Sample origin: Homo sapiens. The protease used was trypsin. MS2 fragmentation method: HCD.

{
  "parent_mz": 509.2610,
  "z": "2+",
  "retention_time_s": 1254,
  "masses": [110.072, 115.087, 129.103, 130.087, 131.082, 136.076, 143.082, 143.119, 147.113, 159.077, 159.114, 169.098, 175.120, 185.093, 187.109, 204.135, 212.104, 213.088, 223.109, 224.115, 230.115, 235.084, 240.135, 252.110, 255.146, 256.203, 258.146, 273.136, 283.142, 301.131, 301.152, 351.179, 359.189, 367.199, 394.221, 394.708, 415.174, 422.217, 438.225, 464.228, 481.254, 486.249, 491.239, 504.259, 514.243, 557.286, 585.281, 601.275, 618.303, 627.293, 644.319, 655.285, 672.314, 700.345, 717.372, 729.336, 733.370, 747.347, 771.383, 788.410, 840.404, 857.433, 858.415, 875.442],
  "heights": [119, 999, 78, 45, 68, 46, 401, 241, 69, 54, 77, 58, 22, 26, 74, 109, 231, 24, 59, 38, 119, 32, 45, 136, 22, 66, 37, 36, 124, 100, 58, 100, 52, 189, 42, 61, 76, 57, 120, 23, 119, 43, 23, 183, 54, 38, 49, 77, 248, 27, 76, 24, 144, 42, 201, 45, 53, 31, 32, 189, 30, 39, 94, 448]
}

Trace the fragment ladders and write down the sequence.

For the precursor at m/z 509.2610 in charge state 2+, the neutral mass is 1016.507 Da.

From a start of water plus a proton (19.018), the y ions read from the C-terminal end:
y1 147.113: +128.095 = K
y2 204.135: +57.022 = G
y3 367.199: +163.064 = Y
y4 504.259: +137.060 = H
y5 618.303: +114.044 = N
y6 717.372: +99.069 = V
y7 788.410: +71.038 = A
y8 875.442: +87.032 = S
From the final y ion to the whole peptide (MH+): 142.07 = maybe A + A

b series (read from the N-terminus; start 1.007, a proton):
b 143.082: +142.075 = maybe A + A
b 230.115: +87.033 = S
b 301.152: +71.037 = A

Together the steps give [142.075]SAVNHYGK, with each open stretch written as its mass.

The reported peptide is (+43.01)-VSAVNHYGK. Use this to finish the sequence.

- (+43.01)-V: calculated 142.074, observed 142.075
Whole peptide: calculated 1016.504 Da, measured 1016.507.

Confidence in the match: firm
Assigned peaks:
H immonium: 110.07
a1: 115.09
y1-H2O: 129.10
y1-NH3: 130.09
int SA-CO: 131.08
Y immonium: 136.08
b1: 143.08
y1: 147.11
int SA: 159.08
y2-NH3: 187.11
y2: 204.14
b2-H2O: 212.10
int NH-CO: 224.12
b2: 230.12
int SAV-H2O: 240.14
int NH: 252.11
int SAV: 258.15
int HY-CO: 273.14
b3-H2O: 283.14
int HY: 301.13
b3: 301.15
int VNH: 351.18
y6^2+: 359.19
y3: 367.20
y7^2+: 394.71
int NHY: 415.17
int AVNH: 422.22
y8^2+: 438.23
y4-H2O: 486.25
y4: 504.26
int VNHY: 514.24
y5-NH3: 601.28
y5: 618.30
y6-NH3: 700.35
y6: 717.37
y7-NH3: 771.38
y7: 788.41
y8-H2O: 857.43
y8-NH3: 858.42
y8: 875.44